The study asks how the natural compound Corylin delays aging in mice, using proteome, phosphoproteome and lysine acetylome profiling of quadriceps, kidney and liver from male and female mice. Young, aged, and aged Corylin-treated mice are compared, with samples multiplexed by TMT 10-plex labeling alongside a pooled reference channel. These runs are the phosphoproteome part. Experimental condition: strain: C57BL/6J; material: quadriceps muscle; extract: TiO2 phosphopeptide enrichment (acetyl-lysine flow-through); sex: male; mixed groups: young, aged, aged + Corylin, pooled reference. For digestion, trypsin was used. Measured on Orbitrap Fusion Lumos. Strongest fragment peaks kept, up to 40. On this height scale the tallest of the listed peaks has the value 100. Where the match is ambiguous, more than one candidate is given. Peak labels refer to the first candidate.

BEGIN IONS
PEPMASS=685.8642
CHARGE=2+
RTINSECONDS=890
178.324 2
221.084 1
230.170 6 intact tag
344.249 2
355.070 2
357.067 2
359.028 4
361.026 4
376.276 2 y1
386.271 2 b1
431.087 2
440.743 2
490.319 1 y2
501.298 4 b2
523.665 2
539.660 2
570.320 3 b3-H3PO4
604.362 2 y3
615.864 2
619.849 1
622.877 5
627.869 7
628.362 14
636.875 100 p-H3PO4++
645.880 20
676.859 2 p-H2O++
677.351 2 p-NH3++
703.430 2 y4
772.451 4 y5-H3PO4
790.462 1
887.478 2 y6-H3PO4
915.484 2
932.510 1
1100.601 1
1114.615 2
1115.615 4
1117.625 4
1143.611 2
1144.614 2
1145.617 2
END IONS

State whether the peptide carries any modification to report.
Yep: a TMT 6/10/11-plex tag on the N-terminus, phosphorylation on S3 and a TMT 6/10/11-plex tag on K7.

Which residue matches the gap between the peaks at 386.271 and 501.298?
Measured gap 115.027 versus residue mass 115.027: a match to aspartate (D).

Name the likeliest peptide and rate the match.
[TMT6plex]-RDS[Phospho]VNNK[TMT6plex]
Certainty: high

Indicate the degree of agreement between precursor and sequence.
Error in ppm: +1.3 (calculated m/z 685.8633).